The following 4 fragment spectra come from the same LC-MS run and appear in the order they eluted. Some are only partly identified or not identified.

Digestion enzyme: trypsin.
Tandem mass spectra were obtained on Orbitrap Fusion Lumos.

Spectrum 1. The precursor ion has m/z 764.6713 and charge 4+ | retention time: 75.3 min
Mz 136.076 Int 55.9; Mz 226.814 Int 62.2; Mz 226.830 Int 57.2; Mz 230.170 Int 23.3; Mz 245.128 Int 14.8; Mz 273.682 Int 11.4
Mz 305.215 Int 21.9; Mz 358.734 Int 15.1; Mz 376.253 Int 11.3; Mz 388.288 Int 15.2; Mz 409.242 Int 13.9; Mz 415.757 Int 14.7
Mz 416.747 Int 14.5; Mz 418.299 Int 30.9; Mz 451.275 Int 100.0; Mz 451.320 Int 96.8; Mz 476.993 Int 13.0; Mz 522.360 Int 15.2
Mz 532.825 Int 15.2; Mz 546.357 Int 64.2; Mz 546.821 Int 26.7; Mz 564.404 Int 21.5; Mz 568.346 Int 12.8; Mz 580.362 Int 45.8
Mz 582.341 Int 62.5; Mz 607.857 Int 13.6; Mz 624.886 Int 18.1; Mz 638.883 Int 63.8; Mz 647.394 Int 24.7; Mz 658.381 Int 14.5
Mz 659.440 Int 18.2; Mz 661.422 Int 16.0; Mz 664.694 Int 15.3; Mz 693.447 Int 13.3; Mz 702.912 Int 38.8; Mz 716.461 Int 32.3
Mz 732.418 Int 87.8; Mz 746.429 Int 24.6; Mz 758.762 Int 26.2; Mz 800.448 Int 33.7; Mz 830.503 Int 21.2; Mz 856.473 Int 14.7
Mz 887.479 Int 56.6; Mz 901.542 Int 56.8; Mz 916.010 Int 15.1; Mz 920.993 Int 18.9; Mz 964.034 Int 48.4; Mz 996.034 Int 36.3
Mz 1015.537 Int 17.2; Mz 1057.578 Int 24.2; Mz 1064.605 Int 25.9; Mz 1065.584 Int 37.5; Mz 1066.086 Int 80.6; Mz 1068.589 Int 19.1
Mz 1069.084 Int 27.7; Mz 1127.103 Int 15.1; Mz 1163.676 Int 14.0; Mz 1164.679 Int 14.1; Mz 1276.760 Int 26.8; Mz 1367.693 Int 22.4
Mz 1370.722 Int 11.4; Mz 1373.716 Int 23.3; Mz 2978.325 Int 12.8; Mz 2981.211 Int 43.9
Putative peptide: (+304.21)-IQIGNAYPFEEEK(+304.21)SM(+15.99)EIK(+304.21) selected as M+1
Confidence: 95%
Mods: a TMTpro tag on the N-terminus, a TMTpro tag on K13, oxidation on M15 and a TMTpro tag on K18; Taxon: Bdellovibrio bacteriovorus; Measured neutral mass: 3054.656 Da (M+1 peak)
Peak assignments:
Mz 136.076 Int 55.9 Y immonium; Mz 226.814 Int 62.2 none; Mz 226.830 Int 57.2 none; Mz 230.170 Int 23.3 none; Mz 245.128 Int 14.8 none; Mz 273.682 Int 11.4 none
Mz 305.215 Int 21.9 intact tag; Mz 358.734 Int 15.1 none; Mz 376.253 Int 11.3 none; Mz 388.288 Int 15.2 none; Mz 409.242 Int 13.9 none; Mz 415.757 Int 14.7 none
Mz 416.747 Int 14.5 none; Mz 418.299 Int 30.9 b1; Mz 451.275 Int 100.0 none; Mz 451.320 Int 96.8 y1; Mz 476.993 Int 13.0 none; Mz 522.360 Int 15.2 none
Mz 532.825 Int 15.2 none; Mz 546.357 Int 64.2 b2; Mz 546.821 Int 26.7 none; Mz 564.404 Int 21.5 y2; Mz 568.346 Int 12.8 none; Mz 580.362 Int 45.8 none
Mz 582.341 Int 62.5 none; Mz 607.857 Int 13.6 none; Mz 624.886 Int 18.1 none; Mz 638.883 Int 63.8 none; Mz 647.394 Int 24.7 none; Mz 658.381 Int 14.5 none
Mz 659.440 Int 18.2 b3; Mz 661.422 Int 16.0 none; Mz 664.694 Int 15.3 none; Mz 693.447 Int 13.3 y3; Mz 702.912 Int 38.8 none; Mz 716.461 Int 32.3 b4
Mz 732.418 Int 87.8 none; Mz 746.429 Int 24.6 none; Mz 758.762 Int 26.2 none; Mz 800.448 Int 33.7 y8-18^2; Mz 830.503 Int 21.2 b5; Mz 856.473 Int 14.7 none
Mz 887.479 Int 56.6 none; Mz 901.542 Int 56.8 b6; Mz 916.010 Int 15.1 none; Mz 920.993 Int 18.9 none; Mz 964.034 Int 48.4 y11-64^2; Mz 996.034 Int 36.3 y11^2
Mz 1015.537 Int 17.2 none; Mz 1057.578 Int 24.2 none; Mz 1064.605 Int 25.9 b7; Mz 1065.584 Int 37.5 none; Mz 1066.086 Int 80.6 none; Mz 1068.589 Int 19.1 none
Mz 1069.084 Int 27.7 none; Mz 1127.103 Int 15.1 none; Mz 1163.676 Int 14.0 none; Mz 1164.679 Int 14.1 none; Mz 1276.760 Int 26.8 none; Mz 1367.693 Int 22.4 none
Mz 1370.722 Int 11.4 none; Mz 1373.716 Int 23.3 none; Mz 2978.325 Int 12.8 none; Mz 2981.211 Int 43.9 none

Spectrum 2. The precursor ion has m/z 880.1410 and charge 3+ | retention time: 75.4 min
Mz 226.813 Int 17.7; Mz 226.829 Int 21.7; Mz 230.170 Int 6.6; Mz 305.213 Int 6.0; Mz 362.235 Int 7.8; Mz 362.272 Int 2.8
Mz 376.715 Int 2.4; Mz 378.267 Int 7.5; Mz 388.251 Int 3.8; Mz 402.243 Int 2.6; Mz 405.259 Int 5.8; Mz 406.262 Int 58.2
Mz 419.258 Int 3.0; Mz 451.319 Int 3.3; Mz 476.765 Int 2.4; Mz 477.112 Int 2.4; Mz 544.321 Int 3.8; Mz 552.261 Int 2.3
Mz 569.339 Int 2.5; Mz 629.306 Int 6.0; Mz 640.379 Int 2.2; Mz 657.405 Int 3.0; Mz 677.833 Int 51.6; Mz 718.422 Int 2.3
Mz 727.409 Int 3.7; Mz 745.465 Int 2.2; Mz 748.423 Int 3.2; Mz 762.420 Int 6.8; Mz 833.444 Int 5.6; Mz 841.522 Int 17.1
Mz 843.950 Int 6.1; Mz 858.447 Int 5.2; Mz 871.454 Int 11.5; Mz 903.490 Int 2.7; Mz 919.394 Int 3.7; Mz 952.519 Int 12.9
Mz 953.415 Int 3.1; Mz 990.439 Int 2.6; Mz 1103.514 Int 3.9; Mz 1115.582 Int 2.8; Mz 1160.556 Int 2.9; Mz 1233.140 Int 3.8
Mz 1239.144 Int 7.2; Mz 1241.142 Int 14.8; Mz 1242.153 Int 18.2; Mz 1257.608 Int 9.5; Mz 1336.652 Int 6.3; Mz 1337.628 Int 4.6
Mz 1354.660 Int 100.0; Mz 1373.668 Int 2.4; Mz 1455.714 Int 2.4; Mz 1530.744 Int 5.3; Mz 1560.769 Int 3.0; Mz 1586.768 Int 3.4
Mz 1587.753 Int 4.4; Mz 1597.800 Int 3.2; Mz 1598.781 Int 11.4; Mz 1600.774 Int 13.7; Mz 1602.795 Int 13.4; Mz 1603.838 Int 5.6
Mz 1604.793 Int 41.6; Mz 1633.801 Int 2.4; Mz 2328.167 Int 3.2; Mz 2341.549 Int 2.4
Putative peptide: (+304.21)-NWIDK(+304.21)EEYPQSAAID(-18.01)LR
Confidence: 35%
Measured neutral mass: 2637.401 Da
Peak assignments:
Mz 226.813 Int 17.7 none; Mz 226.829 Int 21.7 none; Mz 230.170 Int 6.6 none; Mz 305.213 Int 6.0 intact tag; Mz 362.235 Int 7.8 none; Mz 362.272 Int 2.8 none
Mz 376.715 Int 2.4 none; Mz 378.267 Int 7.5 none; Mz 388.251 Int 3.8 none; Mz 402.243 Int 2.6 none; Mz 405.259 Int 5.8 none; Mz 406.262 Int 58.2 none
Mz 419.258 Int 3.0 b1; Mz 451.319 Int 3.3 none; Mz 476.765 Int 2.4 y9^2; Mz 477.112 Int 2.4 none; Mz 544.321 Int 3.8 none; Mz 552.261 Int 2.3 none
Mz 569.339 Int 2.5 y5; Mz 629.306 Int 6.0 none; Mz 640.379 Int 2.2 y6; Mz 657.405 Int 3.0 none; Mz 677.833 Int 51.6 none; Mz 718.422 Int 2.3 b3
Mz 727.409 Int 3.7 y7; Mz 745.465 Int 2.2 none; Mz 748.423 Int 3.2 none; Mz 762.420 Int 6.8 b7^2; Mz 833.444 Int 5.6 b4; Mz 841.522 Int 17.1 none
Mz 843.950 Int 6.1 b8^2; Mz 858.447 Int 5.2 none; Mz 871.454 Int 11.5 none; Mz 903.490 Int 2.7 y13^2; Mz 919.394 Int 3.7 none; Mz 952.519 Int 12.9 y9
Mz 953.415 Int 3.1 none; Mz 990.439 Int 2.6 none; Mz 1103.514 Int 3.9 none; Mz 1115.582 Int 2.8 y10; Mz 1160.556 Int 2.9 none; Mz 1233.140 Int 3.8 none
Mz 1239.144 Int 7.2 none; Mz 1241.142 Int 14.8 none; Mz 1242.153 Int 18.2 none; Mz 1257.608 Int 9.5 none; Mz 1336.652 Int 6.3 none; Mz 1337.628 Int 4.6 none
Mz 1354.660 Int 100.0 none; Mz 1373.668 Int 2.4 y12; Mz 1455.714 Int 2.4 none; Mz 1530.744 Int 5.3 none; Mz 1560.769 Int 3.0 none; Mz 1586.768 Int 3.4 none
Mz 1587.753 Int 4.4 none; Mz 1597.800 Int 3.2 none; Mz 1598.781 Int 11.4 none; Mz 1600.774 Int 13.7 none; Mz 1602.795 Int 13.4 none; Mz 1603.838 Int 5.6 none
Mz 1604.793 Int 41.6 none; Mz 1633.801 Int 2.4 none; Mz 2328.167 Int 3.2 none; Mz 2341.549 Int 2.4 none

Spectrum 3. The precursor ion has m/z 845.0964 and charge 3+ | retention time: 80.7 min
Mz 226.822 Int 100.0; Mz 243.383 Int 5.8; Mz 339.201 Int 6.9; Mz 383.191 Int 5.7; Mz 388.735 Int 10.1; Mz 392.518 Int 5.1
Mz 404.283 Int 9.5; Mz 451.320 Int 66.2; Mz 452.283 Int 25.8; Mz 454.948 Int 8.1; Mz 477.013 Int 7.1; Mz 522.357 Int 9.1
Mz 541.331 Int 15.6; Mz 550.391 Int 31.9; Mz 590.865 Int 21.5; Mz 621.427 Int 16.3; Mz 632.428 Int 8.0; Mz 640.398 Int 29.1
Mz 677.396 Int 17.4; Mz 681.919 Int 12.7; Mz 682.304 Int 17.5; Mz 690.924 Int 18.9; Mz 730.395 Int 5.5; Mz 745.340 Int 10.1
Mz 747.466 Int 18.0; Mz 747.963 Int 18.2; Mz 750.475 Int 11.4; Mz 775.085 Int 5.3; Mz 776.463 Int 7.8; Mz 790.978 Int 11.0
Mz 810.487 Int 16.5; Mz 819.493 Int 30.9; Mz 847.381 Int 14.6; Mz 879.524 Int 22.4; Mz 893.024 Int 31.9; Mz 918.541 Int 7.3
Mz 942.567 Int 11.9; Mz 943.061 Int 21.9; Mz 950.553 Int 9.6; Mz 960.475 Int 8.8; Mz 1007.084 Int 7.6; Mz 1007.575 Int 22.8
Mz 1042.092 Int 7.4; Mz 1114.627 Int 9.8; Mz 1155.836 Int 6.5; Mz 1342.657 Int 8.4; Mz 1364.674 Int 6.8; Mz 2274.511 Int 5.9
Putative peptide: (+304.21)-FPQVAATGDGPDIIFW(+15.99)AHDR
Confidence: 30%
Other candidates: (+304.21)-FPQVAATGDGPDIIFWAH(+15.99)DR (prob. 5%)
Measured neutral mass: 2532.267 Da
Peak assignments, assuming the first:
Mz 226.822 Int 100.0 none; Mz 243.383 Int 5.8 none; Mz 339.201 Int 6.9 none; Mz 383.191 Int 5.7 none; Mz 388.735 Int 10.1 none; Mz 392.518 Int 5.1 none
Mz 404.283 Int 9.5 none; Mz 451.320 Int 66.2 none; Mz 452.283 Int 25.8 b1; Mz 454.948 Int 8.1 none; Mz 477.013 Int 7.1 none; Mz 522.357 Int 9.1 none
Mz 541.331 Int 15.6 none; Mz 550.391 Int 31.9 none; Mz 590.865 Int 21.5 none; Mz 621.427 Int 16.3 none; Mz 632.428 Int 8.0 none; Mz 640.398 Int 29.1 none
Mz 677.396 Int 17.4 b3; Mz 681.919 Int 12.7 none; Mz 682.304 Int 17.5 y5-18; Mz 690.924 Int 18.9 none; Mz 730.395 Int 5.5 none; Mz 745.340 Int 10.1 none
Mz 747.466 Int 18.0 none; Mz 747.963 Int 18.2 none; Mz 750.475 Int 11.4 none; Mz 775.085 Int 5.3 none; Mz 776.463 Int 7.8 b4; Mz 790.978 Int 11.0 none
Mz 810.487 Int 16.5 none; Mz 819.493 Int 30.9 none; Mz 847.381 Int 14.6 y6; Mz 879.524 Int 22.4 none; Mz 893.024 Int 31.9 none; Mz 918.541 Int 7.3 b6
Mz 942.567 Int 11.9 none; Mz 943.061 Int 21.9 none; Mz 950.553 Int 9.6 none; Mz 960.475 Int 8.8 y7; Mz 1007.084 Int 7.6 none; Mz 1007.575 Int 22.8 none
Mz 1042.092 Int 7.4 none; Mz 1114.627 Int 9.8 none; Mz 1155.836 Int 6.5 none; Mz 1342.657 Int 8.4 y11; Mz 1364.674 Int 6.8 none; Mz 2274.511 Int 5.9 none

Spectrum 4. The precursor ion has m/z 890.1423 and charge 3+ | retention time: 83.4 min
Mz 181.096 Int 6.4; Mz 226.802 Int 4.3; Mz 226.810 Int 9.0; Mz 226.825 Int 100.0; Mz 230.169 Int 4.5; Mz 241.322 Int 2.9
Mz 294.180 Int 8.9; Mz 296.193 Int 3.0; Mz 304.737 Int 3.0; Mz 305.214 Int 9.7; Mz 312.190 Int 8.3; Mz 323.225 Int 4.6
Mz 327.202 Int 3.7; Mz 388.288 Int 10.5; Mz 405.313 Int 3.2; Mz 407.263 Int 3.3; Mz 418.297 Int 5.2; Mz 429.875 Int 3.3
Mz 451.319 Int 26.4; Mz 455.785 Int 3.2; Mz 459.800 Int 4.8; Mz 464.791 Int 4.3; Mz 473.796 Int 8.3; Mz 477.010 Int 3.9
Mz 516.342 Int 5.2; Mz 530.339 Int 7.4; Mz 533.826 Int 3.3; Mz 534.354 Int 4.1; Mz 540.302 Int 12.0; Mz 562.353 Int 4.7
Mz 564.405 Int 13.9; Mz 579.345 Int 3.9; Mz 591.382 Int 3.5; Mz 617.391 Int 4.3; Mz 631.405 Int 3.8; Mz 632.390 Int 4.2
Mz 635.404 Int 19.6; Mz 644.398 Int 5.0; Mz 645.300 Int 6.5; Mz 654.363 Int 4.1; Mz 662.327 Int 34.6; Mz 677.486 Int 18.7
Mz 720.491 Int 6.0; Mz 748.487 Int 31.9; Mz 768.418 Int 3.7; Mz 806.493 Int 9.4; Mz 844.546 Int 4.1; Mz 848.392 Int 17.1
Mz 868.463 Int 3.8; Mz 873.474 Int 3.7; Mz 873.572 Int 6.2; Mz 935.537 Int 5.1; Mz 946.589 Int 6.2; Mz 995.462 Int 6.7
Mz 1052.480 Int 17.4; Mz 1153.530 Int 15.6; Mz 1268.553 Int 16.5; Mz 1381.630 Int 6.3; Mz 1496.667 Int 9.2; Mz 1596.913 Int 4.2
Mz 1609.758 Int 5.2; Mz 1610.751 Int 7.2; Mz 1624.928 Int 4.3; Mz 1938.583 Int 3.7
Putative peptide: TTK(+304.21)LPTIIDIDTGFGEPMSATR
Confidence: 98%
Mods: a TMTpro tag on K3; Taxon: Bdellovibrio bacteriovorus; Measured neutral mass: 2667.405 Da
Peak assignments:
Mz 181.096 Int 6.4 none; Mz 226.802 Int 4.3 none; Mz 226.810 Int 9.0 none; Mz 226.825 Int 100.0 none; Mz 230.169 Int 4.5 none; Mz 241.322 Int 2.9 none
Mz 294.180 Int 8.9 LPT-18 internal; Mz 296.193 Int 3.0 none; Mz 304.737 Int 3.0 none; Mz 305.214 Int 9.7 intact tag; Mz 312.190 Int 8.3 LPT internal; Mz 323.225 Int 4.6 none
Mz 327.202 Int 3.7 none; Mz 388.288 Int 10.5 none; Mz 405.313 Int 3.2 none; Mz 407.263 Int 3.3 none; Mz 418.297 Int 5.2 none; Mz 429.875 Int 3.3 none
Mz 451.319 Int 26.4 none; Mz 455.785 Int 3.2 none; Mz 459.800 Int 4.8 none; Mz 464.791 Int 4.3 b6-18^2; Mz 473.796 Int 8.3 b6^2; Mz 477.010 Int 3.9 none
Mz 516.342 Int 5.2 none; Mz 530.339 Int 7.4 b7^2; Mz 533.826 Int 3.3 none; Mz 534.354 Int 4.1 none; Mz 540.302 Int 12.0 PTIID internal; Mz 562.353 Int 4.7 none
Mz 564.405 Int 13.9 none; Mz 579.345 Int 3.9 none; Mz 591.382 Int 3.5 none; Mz 617.391 Int 4.3 b3-18; Mz 631.405 Int 3.8 none; Mz 632.390 Int 4.2 none
Mz 635.404 Int 19.6 b3; Mz 644.398 Int 5.0 b9^2; Mz 645.300 Int 6.5 y6-17; Mz 654.363 Int 4.1 none; Mz 662.327 Int 34.6 y6; Mz 677.486 Int 18.7 none
Mz 720.491 Int 6.0 a4; Mz 748.487 Int 31.9 b4; Mz 768.418 Int 3.7 none; Mz 806.493 Int 9.4 none; Mz 844.546 Int 4.1 none; Mz 848.392 Int 17.1 y8
Mz 868.463 Int 3.8 none; Mz 873.474 Int 3.7 none; Mz 873.572 Int 6.2 none; Mz 935.537 Int 5.1 none; Mz 946.589 Int 6.2 b6; Mz 995.462 Int 6.7 y9
Mz 1052.480 Int 17.4 y10; Mz 1153.530 Int 15.6 y11; Mz 1268.553 Int 16.5 y12; Mz 1381.630 Int 6.3 y13; Mz 1496.667 Int 9.2 y14; Mz 1596.913 Int 4.2 none
Mz 1609.758 Int 5.2 y15; Mz 1610.751 Int 7.2 y15+i; Mz 1624.928 Int 4.3 none; Mz 1938.583 Int 3.7 none